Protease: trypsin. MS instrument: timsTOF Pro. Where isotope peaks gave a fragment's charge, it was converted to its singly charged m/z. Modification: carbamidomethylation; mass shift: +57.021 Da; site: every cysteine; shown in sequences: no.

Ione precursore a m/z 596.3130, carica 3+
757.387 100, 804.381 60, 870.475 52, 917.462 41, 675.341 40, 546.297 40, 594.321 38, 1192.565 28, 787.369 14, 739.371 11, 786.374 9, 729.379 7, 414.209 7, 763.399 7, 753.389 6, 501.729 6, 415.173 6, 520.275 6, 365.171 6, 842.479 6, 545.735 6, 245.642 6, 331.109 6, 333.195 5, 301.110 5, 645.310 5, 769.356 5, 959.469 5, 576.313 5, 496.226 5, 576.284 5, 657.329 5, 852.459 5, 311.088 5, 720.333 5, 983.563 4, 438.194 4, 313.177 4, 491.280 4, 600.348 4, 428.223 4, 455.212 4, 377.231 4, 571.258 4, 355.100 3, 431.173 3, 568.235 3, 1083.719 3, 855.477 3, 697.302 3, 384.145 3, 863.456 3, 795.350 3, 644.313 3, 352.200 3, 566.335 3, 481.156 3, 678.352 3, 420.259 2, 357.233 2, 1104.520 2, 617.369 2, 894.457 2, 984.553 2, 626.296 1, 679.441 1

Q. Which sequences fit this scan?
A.
* HTLLEYLLEEGNLSR: 99%

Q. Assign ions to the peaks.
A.
  352.200 b3
  546.297 y5
  576.313 b5-H2O
  594.321 b5
  657.329 y6-H2O
  675.341 y6
  739.371 b6-H2O
  757.387 b6
  763.399 b13++
  786.374 y7-H2O
  787.369 y7-NH3
  804.381 y7
  842.479 a7
  852.459 b7-H2O
  870.475 b7
  917.462 y8
  983.563 b8